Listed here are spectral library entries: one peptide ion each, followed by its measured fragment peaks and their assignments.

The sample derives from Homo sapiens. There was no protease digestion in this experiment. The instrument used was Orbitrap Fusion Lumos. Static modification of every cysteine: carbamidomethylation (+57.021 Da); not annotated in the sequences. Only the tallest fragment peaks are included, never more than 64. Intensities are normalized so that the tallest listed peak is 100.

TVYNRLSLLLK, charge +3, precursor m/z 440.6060
mz[101.071]=2.6
mz[104.071]=5.6
mz[116.070]=1.2
mz[120.080]=3.1
mz[122.081]=6.3
mz[128.106]=2.7
mz[130.086]=6.4 (y1-NH3)
mz[136.075]=4.1 (imm(Y))
mz[147.112]=10.2 (y1)
mz[155.117]=2.0
mz[173.128]=51.7 (a2)
mz[183.654]=1.0
mz[197.128]=1.9
mz[201.123]=7.2 (b2)
mz[212.147]=2.9
mz[213.159]=1.2
mz[230.157]=1.2
mz[233.164]=3.1
mz[241.634]=1.3
mz[247.286]=1.2
mz[251.046]=5.3
mz[257.196]=12.5
mz[260.197]=8.2 (y2)
mz[267.098]=1.2
mz[309.096]=1.8
mz[313.105]=1.6
mz[325.231]=7.0
mz[327.108]=1.9
mz[327.209]=3.8
mz[331.116]=3.5
mz[349.127]=4.0
mz[359.113]=7.2
mz[373.281]=1.8 (y3)
mz[377.122]=8.4
mz[378.226]=1.3
mz[387.105]=2.5
mz[395.133]=3.9
mz[405.117]=5.9
mz[421.281]=5.7
mz[423.127]=3.6
mz[433.515]=1.8
mz[473.263]=1.8
mz[485.819]=3.0
mz[486.366]=1.4 (y4)
mz[513.091]=1.6
mz[543.319]=1.6
mz[559.854]=1.7
mz[634.330]=2.9 (b5)
mz[687.630]=2.3
mz[701.417]=1.8
mz[747.413]=13.5 (b6)
mz[832.505]=9.3
mz[857.548]=2.4
mz[858.541]=2.4
mz[860.498]=31.1
mz[864.398]=2.0
mz[945.585]=8.3
mz[956.626]=3.6 (y8)
mz[959.010]=2.0
mz[959.569]=6.3
mz[973.582]=19.0
mz[1119.686]=100.0 (y9)
mz[1218.756]=14.7 (y10)
Probability: 99%

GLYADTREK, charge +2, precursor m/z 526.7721
mz[110.071]=1.6
mz[115.086]=1.5
mz[129.102]=39.6 (y1-H2O)
mz[136.076]=18.6 (imm(Y))
mz[143.118]=15.5 (a2)
mz[147.113]=2.6 (y1)
mz[171.113]=5.2 (b2)
mz[200.139]=2.4
mz[207.112]=2.8 (internal YA-CO)
mz[226.155]=9.7
mz[235.106]=1.6 (internal YA)
mz[235.118]=1.6
mz[257.196]=2.1
mz[259.164]=1.3
mz[328.233]=1.1
mz[334.175]=5.8 (b3)
mz[350.133]=1.3 (internal YAD)
mz[354.249]=1.7
mz[393.084]=2.4
mz[411.722]=1.4
mz[425.285]=2.4
mz[433.203]=1.3 (y7-NH3++)
mz[452.248]=1.2
mz[463.285]=1.2
mz[494.283]=1.2
mz[495.210]=1.8
mz[496.323]=2.6
mz[498.259]=2.9 (y8++)
mz[509.253]=2.1
mz[520.235]=2.4 (b5)
mz[533.303]=14.4 (y4)
mz[534.208]=1.1
mz[553.374]=2.0
mz[556.198]=1.1
mz[563.356]=1.5
mz[567.359]=1.8
mz[569.560]=1.2
mz[582.373]=1.3
mz[582.670]=1.1
mz[591.270]=1.5
mz[603.154]=1.1
mz[617.472]=1.3
mz[619.477]=1.4
mz[630.317]=2.0 (y5-H2O)
mz[641.413]=1.2
mz[644.740]=1.2
mz[648.330]=22.4 (y5)
mz[675.941]=1.2
mz[682.153]=1.2
mz[686.434]=1.3
mz[687.393]=1.5
mz[701.357]=1.3 (y6-H2O)
mz[702.346]=1.3 (y6-NH3)
mz[719.367]=40.3 (y6)
mz[721.070]=1.1
mz[754.332]=1.6
mz[802.513]=1.2
mz[810.380]=1.4
mz[864.417]=1.9 (y7-H2O)
mz[882.429]=100.0 (y7)
mz[923.463]=1.6
mz[988.563]=9.5
mz[1034.524]=3.9
mz[1052.534]=88.6 (parent)
Probability: 99%

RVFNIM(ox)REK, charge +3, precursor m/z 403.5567
mz[120.081]=26.7 (b2-NH3++)
mz[129.102]=10.5 (y1-H2O)
mz[130.086]=6.7 (y1-NH3)
mz[136.076]=10.1
mz[147.113]=6.4 (y1)
mz[157.108]=4.1
mz[169.133]=3.3
mz[170.957]=9.7
mz[211.155]=4.0
mz[228.181]=12.4 (a2)
mz[230.960]=10.4
mz[256.176]=36.0 (b2)
mz[264.943]=24.9
mz[324.946]=25.3
mz[375.250]=15.3 (a3)
mz[387.199]=7.1
mz[420.271]=5.8
mz[432.255]=12.1 (y3)
mz[446.286]=6.1
mz[472.266]=3.1
mz[488.269]=3.6
mz[489.294]=16.7 (a4)
mz[497.283]=7.5
mz[498.265]=11.0
mz[499.780]=5.7
mz[515.293]=62.4 (y4-CH4SO)
mz[517.287]=100.0 (b4)
mz[517.781]=5.1 (y8-H2O++)
mz[525.277]=9.2
mz[561.281]=6.1 (y4-H2O)
mz[562.264]=3.0 (y4-NH3)
mz[579.291]=30.4 (y4)
mz[585.351]=4.6
mz[589.275]=6.2
mz[602.377]=16.2 (a5)
mz[628.377]=25.5 (y5-CH4SO)
mz[630.371]=9.1 (b5)
mz[638.361]=7.7
mz[643.424]=13.4
mz[686.848]=3.3
mz[692.375]=18.1 (y5)
mz[702.357]=4.2
mz[708.363]=4.0
mz[742.420]=7.0 (y6-CH4SO)
mz[753.387]=3.2
mz[805.418]=4.2
mz[852.480]=3.1
mz[869.508]=8.1 (b7-CH4SO)
mz[931.513]=3.6
mz[933.505]=5.2 (b7)
mz[970.555]=15.3
mz[986.551]=7.3
mz[999.522]=16.2
mz[1014.545]=22.5
mz[1016.561]=33.4
mz[1050.551]=5.7
mz[1062.548]=6.1 (b8)
mz[1078.542]=9.1
mz[1080.559]=14.3
mz[1109.600]=7.8
mz[1127.633]=38.9
mz[1144.655]=82.0
mz[1191.626]=10.8
mz[1208.652]=52.7 (parent)
Probability: 99%